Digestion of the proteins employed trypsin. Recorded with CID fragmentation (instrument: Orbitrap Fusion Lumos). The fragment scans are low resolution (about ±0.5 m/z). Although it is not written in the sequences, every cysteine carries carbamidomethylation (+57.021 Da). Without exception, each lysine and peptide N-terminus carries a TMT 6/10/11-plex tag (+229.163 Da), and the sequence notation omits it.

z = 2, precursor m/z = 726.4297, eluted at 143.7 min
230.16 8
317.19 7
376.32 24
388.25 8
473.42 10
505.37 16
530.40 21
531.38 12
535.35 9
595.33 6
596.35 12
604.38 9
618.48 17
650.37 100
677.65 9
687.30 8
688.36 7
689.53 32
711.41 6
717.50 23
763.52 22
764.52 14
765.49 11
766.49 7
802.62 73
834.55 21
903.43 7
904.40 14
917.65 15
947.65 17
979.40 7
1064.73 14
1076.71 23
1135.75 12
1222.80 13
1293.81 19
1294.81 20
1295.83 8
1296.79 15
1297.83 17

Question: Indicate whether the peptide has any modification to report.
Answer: No, none.

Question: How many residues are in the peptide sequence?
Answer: The peptide is 9 residues long.

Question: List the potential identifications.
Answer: SAFDIALEK [99%]

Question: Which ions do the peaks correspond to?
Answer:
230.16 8 unassigned
317.19 7 b1
376.32 24 y1
388.25 8 b2
473.42 10 unassigned
505.37 16 y2
530.40 21 unassigned
531.38 12 unassigned
535.35 9 b3
595.33 6 unassigned
596.35 12 unassigned
604.38 9 unassigned
618.48 17 y3
650.37 100 b4
677.65 9 unassigned
687.30 8 unassigned
688.36 7 unassigned
689.53 32 y4
711.41 6 unassigned
717.50 23 prec-18(2+)
763.52 22 b5
764.52 14 b5 13C
765.49 11 unassigned
766.49 7 unassigned
802.62 73 y5
834.55 21 b6
903.43 7 unassigned
904.40 14 unassigned
917.65 15 y6
947.65 17 b7
979.40 7 unassigned
1064.73 14 y7
1076.71 23 b8
1135.75 12 y8
1222.80 13 unassigned
1293.81 19 unassigned
1294.81 20 unassigned
1295.83 8 unassigned
1296.79 15 unassigned
1297.83 17 unassigned

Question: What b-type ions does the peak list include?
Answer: b1, b2, b3, b4, b5, b6, b7 and b8.

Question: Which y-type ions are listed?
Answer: y1, y2, y3, y4, y5, y6, y7 and y8.

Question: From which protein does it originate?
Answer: GA-binding protein subunit beta-2 (GABPB2, Q8TAK5), residues 139 to 147.

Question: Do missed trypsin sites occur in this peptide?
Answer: Zero.